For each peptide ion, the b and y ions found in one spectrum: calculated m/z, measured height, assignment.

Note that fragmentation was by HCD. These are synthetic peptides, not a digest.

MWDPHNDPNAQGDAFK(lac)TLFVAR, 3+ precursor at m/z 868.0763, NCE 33
175.119 20 y1
246.156 18 y2
318.127 15 b2
334.136 1 b5^2
345.224 19 y3
391.158 2 b6^2
433.154 15 b3
448.671 2 b7^2
453.774 5 y7^2
492.293 39 y4
527.308 7 y8^2
554.219 6 b9^2
589.738 6 b10^2
605.377 34 y5
653.767 1 b11^2
667.266 4 b5
682.278 2 b12^2
706.425 100 y6
712.880 1 y12^2
739.791 2 b13^2
781.309 6 b6
853.947 1 y15^2
896.336 22 b7
906.541 75 y7
993.388 2 b8
1037.011 4 y18^2
1053.609 68 y8
1085.537 10 y19^2
1107.431 9 b9
1124.646 38 y9
1143.051 1 y20^2
1178.468 15 b10
1239.673 20 y10
1296.695 68 y11
1306.527 6 b11
1363.548 3 b12
1424.753 13 y12
1478.575 3 b13
1495.790 4 y13
1549.612 4 b14
1609.833 1 y14
1696.681 3 b15
1706.886 5 y15
1935.956 2 y17

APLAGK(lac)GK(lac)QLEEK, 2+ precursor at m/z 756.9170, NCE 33
147.113 45 y1
169.097 64 b2
276.155 22 y2
282.181 58 b3
353.218 25 b4
405.198 12 y3
410.240 6 b5
434.250 3 b8^2
498.280 3 b9^2
518.282 22 y4
580.812 3 y9^2
610.356 10 b6
616.330 7 y10^2
646.341 17 y5
667.377 3 b7
683.864 4 b12^2
721.398 49 y12^2
846.457 10 y6
867.493 7 b8
903.478 66 y7
995.552 7 b9
1103.594 23 y8
1108.636 5 b10
1160.616 100 y9
1231.653 94 y10
1237.679 4 b11
1344.737 45 y11

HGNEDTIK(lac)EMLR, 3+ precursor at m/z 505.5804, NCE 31
175.119 36 y1
195.088 12 b2
210.125 1 y3^2
219.590 1 b4^2
277.104 5 b5^2
288.203 12 y2
309.131 7 b3
327.628 3 b6^2
374.705 15 y5^2
419.243 28 y3
431.247 3 y6^2
438.173 15 b4
484.228 1 b8^2
548.286 74 y4
548.749 2 b9^2
553.200 23 b5
614.269 1 b10^2
654.248 38 b6
748.402 100 y5
767.332 16 b7
861.486 8 y6
962.534 1 y7
967.448 3 b8
1077.561 1 y8
1096.491 2 b9
1227.531 1 b10